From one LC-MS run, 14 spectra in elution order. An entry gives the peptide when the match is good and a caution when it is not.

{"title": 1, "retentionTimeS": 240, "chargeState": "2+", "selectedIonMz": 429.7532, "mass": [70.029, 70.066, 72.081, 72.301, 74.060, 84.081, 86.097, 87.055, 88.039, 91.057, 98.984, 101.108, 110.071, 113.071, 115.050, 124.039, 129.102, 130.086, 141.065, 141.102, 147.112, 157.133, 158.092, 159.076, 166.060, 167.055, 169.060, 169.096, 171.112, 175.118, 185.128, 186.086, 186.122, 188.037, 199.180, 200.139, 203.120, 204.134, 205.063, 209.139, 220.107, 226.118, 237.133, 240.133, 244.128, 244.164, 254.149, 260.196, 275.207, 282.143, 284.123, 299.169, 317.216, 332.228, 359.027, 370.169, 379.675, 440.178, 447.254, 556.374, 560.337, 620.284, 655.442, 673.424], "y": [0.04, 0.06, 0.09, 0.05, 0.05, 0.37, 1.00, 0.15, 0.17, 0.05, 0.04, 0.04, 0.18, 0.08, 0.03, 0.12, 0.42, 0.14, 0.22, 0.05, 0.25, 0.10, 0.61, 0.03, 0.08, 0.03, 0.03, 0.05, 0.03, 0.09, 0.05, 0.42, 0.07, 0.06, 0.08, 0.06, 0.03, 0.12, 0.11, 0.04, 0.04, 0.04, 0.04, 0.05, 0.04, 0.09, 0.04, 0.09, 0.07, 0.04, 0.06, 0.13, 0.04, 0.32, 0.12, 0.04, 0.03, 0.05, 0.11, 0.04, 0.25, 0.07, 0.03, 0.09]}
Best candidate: NAILDK[Carbamidomethyl]K
Est. probability: 70%
Observed mass: 857.492 Da
Peak labels: 147.112 y1; 332.228 y2; 447.254 y3; 560.337 y4; 673.424 y5; 186.086 b2; 299.169 b3; 129.102 y1-H2O; 130.086 y1-NH3; 169.060 b2-NH3; 282.143 b3-NH3; 87.055 a1; 158.092 a2; 157.133 AI-CO internal; 185.128 AI internal; 84.081 Imm-K-NH3; 86.097 Imm-L/I; 88.039 Imm-D; 101.108 Imm-K

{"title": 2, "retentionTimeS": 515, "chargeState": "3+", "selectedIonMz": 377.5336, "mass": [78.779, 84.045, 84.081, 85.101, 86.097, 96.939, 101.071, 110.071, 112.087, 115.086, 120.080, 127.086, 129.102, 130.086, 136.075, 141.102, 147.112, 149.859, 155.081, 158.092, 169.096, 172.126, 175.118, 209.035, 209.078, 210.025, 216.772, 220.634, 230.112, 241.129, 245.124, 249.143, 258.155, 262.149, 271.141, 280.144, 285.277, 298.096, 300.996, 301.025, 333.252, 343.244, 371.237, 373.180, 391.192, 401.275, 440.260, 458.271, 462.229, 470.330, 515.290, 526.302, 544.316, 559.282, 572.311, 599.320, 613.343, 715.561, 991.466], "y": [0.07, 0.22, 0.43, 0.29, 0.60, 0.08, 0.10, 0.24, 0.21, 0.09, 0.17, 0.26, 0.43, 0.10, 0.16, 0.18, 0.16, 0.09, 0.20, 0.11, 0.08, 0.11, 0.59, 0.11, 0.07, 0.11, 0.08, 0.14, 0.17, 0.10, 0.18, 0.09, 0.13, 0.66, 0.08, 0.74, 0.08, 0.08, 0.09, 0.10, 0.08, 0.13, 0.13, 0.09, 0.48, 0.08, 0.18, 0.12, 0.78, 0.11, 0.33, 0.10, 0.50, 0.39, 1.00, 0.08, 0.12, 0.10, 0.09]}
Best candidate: RTISGGPAESR
Est. probability: 99%
Calculated mass: 1129.5840 Da
Organism: Nitrospira moscoviensis
Observed mass: 1129.579 Da
Peak labels: 175.118 y1; 262.149 y2; 391.192 y3; 462.229 y4; 559.282 y5; 280.144 y5++; 258.155 b2; 371.237 b3; 458.271 b4; 515.290 b5; 572.311 b6; 158.092 y1-NH3; 245.124 y2-NH3; 373.180 y3-H2O; 271.141 y5-H2O++; 241.129 b2-NH3; 440.260 b4-H2O; 220.634 b4-H2O++; 249.143 b5-H2O++; 343.244 a3; 544.316 a6; 127.086 GP-CO internal; 141.102 PA-CO internal; 155.081 GP internal; 169.096 PA internal; 84.045 Imm-E-H2O; 86.097 Imm-L/I; 112.087 Imm-R-NH3

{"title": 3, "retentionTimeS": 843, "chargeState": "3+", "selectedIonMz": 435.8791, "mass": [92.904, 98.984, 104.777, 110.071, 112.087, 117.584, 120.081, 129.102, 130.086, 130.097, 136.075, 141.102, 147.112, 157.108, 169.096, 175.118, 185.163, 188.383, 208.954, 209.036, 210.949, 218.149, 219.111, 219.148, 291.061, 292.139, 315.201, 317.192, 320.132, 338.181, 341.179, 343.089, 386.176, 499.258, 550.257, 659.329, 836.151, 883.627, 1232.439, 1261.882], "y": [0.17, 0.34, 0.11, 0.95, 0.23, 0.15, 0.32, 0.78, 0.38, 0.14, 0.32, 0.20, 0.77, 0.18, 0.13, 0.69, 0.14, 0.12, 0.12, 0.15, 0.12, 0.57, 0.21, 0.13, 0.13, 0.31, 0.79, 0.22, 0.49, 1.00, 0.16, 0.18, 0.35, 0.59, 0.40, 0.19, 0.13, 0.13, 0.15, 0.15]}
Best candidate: NRDLM[Oxidation]GATDPAK via the M+1 peak
Est. probability: 99%
Calculated mass: 1303.6190 Da
Organism: Nitrospira moscoviensis
Observed mass: 1304.615 Da (M+1 peak)
Peak labels: 147.112 y1; 218.149 y2; 315.201 y3; 659.329 y7; 386.176 b3; 499.258 b4; 129.102 y1-H2O; 130.086 y1-NH3; 112.087 Imm-R-NH3

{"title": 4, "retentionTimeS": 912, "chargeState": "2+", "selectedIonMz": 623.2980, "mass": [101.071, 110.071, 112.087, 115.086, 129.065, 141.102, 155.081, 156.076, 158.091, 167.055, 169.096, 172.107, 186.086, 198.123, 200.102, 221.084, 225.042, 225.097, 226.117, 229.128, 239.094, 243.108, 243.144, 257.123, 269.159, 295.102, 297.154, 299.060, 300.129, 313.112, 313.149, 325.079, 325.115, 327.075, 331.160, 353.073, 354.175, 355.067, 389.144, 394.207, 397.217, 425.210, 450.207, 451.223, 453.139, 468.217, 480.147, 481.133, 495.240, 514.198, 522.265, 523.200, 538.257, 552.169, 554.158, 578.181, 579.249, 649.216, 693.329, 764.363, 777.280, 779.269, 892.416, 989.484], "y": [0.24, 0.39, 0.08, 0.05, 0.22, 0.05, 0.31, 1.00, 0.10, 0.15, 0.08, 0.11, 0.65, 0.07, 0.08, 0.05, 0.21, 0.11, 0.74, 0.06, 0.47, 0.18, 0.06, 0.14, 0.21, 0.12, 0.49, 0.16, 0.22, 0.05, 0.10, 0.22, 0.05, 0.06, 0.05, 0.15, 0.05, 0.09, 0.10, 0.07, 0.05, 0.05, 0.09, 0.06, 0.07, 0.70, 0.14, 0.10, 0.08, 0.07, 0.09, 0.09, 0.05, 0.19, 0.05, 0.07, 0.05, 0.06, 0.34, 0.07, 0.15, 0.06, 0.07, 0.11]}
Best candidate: [Carbamidomethyl]-AGAPGAAPQPAGSH
Est. probability: 90%
Calculated mass: 1244.5898 Da
Organism: Nitrospira moscoviensis
Observed mass: 1244.581 Da
Peak labels: 156.076 y1; 243.108 y2; 300.129 y3; 468.217 y5; 693.329 y7; 764.363 y8; 892.416 y10; 495.240 y11++; 129.065 b1; 186.086 b2; 257.123 b3; 354.175 b4; 225.097 y2-H2O; 450.207 y5-H2O; 579.249 y6-NH3; 101.071 a1; 158.091 a2; 229.128 a3; 141.102 AP-CO internal; 155.081 PG internal; 169.096 AP internal; 198.123 PQ-CO internal; 200.102 GAA internal; 226.117 PQ internal; 297.154 APQ internal; 313.149 PAGS internal; 394.207 APQP internal; 522.265 PGAAPQ internal; 538.257 PQPAGS internal; 110.071 Imm-H

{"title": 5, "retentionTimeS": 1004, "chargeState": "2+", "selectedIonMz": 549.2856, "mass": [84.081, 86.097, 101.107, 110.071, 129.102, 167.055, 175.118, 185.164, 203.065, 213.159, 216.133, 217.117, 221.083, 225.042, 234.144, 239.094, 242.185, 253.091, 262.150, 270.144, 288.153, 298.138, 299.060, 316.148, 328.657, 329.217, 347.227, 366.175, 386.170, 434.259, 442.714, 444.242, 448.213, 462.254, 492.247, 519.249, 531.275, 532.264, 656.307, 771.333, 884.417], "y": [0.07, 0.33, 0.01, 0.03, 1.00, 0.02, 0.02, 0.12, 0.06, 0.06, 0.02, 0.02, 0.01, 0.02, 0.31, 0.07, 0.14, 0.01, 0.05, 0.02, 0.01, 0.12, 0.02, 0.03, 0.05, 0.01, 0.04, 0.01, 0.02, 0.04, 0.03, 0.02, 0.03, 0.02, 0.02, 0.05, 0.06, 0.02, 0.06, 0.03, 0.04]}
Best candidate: IVLDHAGESR via the M+1 peak
Est. probability: 90%
Calculated mass: 1095.5673 Da
Organism: Nitrospira moscoviensis
Observed mass: 1096.557 Da (M+1 peak)
Peak labels: 175.118 y1; 262.150 y2; 448.213 y4; 519.249 y5; 656.307 y6; 328.657 y6++; 771.333 y7; 386.170 y7++; 884.417 y8; 442.714 y8++; 492.247 y9++; 213.159 b2; 185.164 a2; 366.175 LDH internal; 86.097 Imm-L/I; 110.071 Imm-H

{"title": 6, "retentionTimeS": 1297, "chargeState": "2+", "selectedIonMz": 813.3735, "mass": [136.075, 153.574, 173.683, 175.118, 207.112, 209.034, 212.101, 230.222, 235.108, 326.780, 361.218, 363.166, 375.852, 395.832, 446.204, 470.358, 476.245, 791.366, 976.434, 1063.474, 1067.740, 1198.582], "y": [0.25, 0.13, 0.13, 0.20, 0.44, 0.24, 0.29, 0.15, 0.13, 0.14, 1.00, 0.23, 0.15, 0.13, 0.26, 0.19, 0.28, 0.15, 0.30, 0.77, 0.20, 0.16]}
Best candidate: AYQTVSGQNSNN[Deamidated]SVR
Est. probability: 95%
Calculated mass: 1624.7441 Da
Organism: Nitrospira moscoviensis
Observed mass: 1624.732 Da
Peak labels: 175.118 y1; 361.218 y3; 476.245 y4; 791.366 y7; 976.434 y9; 1063.474 y10; 235.108 b2; 363.166 b3; 446.204 b4-H2O; 207.112 a2; 136.075 Imm-Y

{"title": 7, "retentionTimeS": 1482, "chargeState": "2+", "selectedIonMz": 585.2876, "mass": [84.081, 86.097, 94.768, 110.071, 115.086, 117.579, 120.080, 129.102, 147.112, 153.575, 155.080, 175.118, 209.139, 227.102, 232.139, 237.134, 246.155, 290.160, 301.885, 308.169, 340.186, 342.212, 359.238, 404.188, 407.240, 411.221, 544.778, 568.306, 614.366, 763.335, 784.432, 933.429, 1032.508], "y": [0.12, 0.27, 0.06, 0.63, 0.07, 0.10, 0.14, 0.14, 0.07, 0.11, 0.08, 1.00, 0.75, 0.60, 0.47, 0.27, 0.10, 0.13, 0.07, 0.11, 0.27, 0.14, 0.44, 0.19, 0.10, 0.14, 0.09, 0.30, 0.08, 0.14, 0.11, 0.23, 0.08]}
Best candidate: HVAVIMDGN[Deamidated]GR
Est. probability: 99%
Calculated mass: 1168.5659 Da
Organism: Nitrospira moscoviensis
Observed mass: 1168.561 Da
Peak labels: 175.118 y1; 232.139 y2; 404.188 y4; 763.335 y7; 933.429 y9; 1032.508 y10; 237.134 b2; 308.169 b3; 407.240 b4; 290.160 b3-H2O; 209.139 a2; 86.097 Imm-L/I; 110.071 Imm-H

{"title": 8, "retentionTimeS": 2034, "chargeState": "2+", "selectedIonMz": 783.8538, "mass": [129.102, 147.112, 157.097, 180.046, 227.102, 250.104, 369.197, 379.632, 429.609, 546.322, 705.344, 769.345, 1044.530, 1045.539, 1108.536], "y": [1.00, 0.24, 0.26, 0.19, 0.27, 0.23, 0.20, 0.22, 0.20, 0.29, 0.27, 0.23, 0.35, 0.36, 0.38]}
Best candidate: GVEGDPELSASM[Oxidation]TTR via the M+1 peak
Est. probability: 60%
Observed mass: 1565.693 Da (M+1 peak)
Peak labels: 769.345 y7; 1108.536 y10; 157.097 b2; 1044.530 y10-CH4SO; 129.102 a2; 1045.539 y10-CH4SO isotope

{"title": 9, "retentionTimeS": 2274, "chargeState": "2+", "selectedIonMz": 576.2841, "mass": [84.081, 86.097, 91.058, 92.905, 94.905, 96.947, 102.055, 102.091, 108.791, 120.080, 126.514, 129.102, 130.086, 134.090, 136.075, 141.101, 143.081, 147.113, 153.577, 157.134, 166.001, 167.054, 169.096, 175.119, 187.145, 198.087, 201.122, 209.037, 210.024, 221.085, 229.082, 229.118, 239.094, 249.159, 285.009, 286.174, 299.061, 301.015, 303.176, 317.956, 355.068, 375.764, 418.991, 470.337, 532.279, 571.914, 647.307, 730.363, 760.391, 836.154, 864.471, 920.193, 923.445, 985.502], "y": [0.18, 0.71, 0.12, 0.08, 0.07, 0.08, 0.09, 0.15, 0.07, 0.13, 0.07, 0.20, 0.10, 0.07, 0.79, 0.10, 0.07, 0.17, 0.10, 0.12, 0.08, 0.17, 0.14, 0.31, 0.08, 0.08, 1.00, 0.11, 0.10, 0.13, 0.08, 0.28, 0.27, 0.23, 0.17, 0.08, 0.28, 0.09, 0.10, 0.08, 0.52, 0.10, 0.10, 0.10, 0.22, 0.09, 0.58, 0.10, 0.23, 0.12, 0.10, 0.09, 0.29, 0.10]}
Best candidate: DIYIN[Deamidated]QTGAR
Est. probability: 99%
Calculated mass: 1150.5619 Da
Organism: Nitrospira moscoviensis
Observed mass: 1150.554 Da
Peak labels: 175.119 y1; 303.176 y3; 532.279 y5; 647.307 y6; 760.391 y7; 923.445 y8; 229.118 b2; 201.122 a2; 86.097 Imm-L/I; 136.075 Imm-Y

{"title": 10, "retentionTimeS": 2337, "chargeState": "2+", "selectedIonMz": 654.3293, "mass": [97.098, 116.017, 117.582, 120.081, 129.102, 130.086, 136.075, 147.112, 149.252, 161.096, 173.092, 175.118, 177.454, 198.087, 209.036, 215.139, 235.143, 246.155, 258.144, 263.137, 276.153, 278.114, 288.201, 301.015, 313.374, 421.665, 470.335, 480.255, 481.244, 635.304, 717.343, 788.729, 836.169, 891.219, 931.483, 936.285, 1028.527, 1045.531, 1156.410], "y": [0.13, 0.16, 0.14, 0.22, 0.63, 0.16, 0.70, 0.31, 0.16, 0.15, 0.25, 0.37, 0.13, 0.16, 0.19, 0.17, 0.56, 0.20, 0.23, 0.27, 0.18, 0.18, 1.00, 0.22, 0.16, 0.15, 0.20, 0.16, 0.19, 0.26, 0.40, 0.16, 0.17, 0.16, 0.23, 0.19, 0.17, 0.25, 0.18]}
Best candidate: VYNTIQ[Deamidated]QGDLR
Est. probability: 60%
Other contenders: VYNTIQQ[Deamidated]GDLR (confidence 40%)
Positional isomers that this scan does not fully resolve.
Organism: Nitrospira moscoviensis
Observed mass: 1306.644 Da
Peak labels (best match): 175.118 y1; 288.201 y2; 717.343 y6; 931.483 y8; 1045.531 y9; 263.137 b2; 235.143 a2; 136.075 Imm-Y

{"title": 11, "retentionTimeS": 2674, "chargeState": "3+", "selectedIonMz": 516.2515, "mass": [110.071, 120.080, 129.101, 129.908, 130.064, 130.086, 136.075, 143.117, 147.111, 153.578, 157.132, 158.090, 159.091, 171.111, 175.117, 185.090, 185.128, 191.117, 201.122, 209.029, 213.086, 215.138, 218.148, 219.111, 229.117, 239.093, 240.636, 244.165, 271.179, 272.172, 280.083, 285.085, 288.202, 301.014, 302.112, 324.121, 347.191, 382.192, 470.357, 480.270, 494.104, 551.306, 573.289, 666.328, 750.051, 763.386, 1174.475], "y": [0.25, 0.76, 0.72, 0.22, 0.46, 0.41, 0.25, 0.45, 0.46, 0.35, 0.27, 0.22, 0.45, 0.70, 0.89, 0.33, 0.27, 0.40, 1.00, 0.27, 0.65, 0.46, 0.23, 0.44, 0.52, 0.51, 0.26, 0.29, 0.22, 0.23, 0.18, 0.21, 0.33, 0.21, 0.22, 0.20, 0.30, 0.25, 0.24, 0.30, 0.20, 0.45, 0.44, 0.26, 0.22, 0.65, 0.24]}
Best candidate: VAVWDPDPDAPAHR via the M+1 peak
Est. probability: 90%
Calculated mass: 1544.7372 Da
Organism: Nitrospira moscoviensis
Observed mass: 1545.733 Da (M+1 peak)
Peak labels: 175.117 y1; 480.270 y4; 240.636 y4++; 551.306 y5; 666.328 y6; 763.386 y7; 382.192 y7++; 171.111 b2; 158.090 y1-NH3; 143.117 a2; 110.071 Imm-H; 159.091 Imm-W

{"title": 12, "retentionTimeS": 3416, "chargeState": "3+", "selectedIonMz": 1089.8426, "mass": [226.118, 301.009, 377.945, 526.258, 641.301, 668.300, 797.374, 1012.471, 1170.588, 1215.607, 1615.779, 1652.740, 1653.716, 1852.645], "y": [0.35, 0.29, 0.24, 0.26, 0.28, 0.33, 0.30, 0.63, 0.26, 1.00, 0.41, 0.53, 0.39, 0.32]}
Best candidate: LPDEARN[Deamidated]GSAPQASAADPSSEPSLESDAQLQK
Est. probability: 55%
Observed mass: 3266.506 Da
Peak labels: 1215.607 y11; 1615.779 y15; 526.258 b5; 797.374 b7; 1012.471 b10; 1652.740 b17; 226.118 PQ internal

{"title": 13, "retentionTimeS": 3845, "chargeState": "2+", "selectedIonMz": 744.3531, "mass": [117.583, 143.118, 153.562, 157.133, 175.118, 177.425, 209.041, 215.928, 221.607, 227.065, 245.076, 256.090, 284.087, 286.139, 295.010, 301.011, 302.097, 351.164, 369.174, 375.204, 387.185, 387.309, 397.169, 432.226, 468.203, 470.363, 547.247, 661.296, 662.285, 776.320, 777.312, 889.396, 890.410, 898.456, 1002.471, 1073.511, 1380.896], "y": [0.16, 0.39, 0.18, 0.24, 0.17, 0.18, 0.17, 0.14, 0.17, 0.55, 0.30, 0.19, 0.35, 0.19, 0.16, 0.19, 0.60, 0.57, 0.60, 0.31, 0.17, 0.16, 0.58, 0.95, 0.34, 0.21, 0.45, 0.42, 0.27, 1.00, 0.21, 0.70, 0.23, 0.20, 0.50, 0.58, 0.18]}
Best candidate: EDGIALIN[Deamidated]NDGPMK
Est. probability: 60%
Other contenders: EDGIALINN[Deamidated]DGPMK (confidence 35%)
Positional isomers that this scan does not fully resolve.
Organism: Nitrospira moscoviensis
Observed mass: 1486.692 Da
Peak labels (best match): 375.204 y3; 432.226 y4; 547.247 y5; 661.296 y6; 776.320 y7; 889.396 y8; 245.076 b2; 302.097 b3; 227.065 b2-H2O; 284.087 b3-H2O; 397.169 b4-H2O; 468.203 b5-H2O; 286.139 DGI internal

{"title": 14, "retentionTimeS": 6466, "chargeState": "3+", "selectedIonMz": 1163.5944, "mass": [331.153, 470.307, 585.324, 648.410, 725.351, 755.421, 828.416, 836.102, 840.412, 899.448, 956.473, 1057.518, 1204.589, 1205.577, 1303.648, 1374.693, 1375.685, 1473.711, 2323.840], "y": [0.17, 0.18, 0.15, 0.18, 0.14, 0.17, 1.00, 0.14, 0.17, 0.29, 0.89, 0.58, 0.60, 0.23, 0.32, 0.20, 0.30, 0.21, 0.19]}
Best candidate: DGVSLLGIGDMGIGNTTAASALVAVFTGAPAEEVAGR via the M+1 peak
Est. probability: 90%
Calculated mass: 3486.7664 Da
Organism: Nitrospira moscoviensis
Observed mass: 3487.761 Da (M+1 peak)
Peak labels: 828.416 y8; 899.448 y9; 956.473 y10; 1057.518 y11; 1204.589 y12; 1303.648 y13; 1374.693 y14; 585.324 b6; 755.421 b8; 1375.685 y14 isotope

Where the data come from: The origin of the sample is Nitrospira moscoviensis. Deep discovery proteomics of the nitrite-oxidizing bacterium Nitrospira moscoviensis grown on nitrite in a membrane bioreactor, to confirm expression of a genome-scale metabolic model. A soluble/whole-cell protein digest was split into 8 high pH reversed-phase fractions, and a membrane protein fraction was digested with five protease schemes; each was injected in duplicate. The peptides result from digestion with trypsin. The instrument in this experiment was Q Exactive.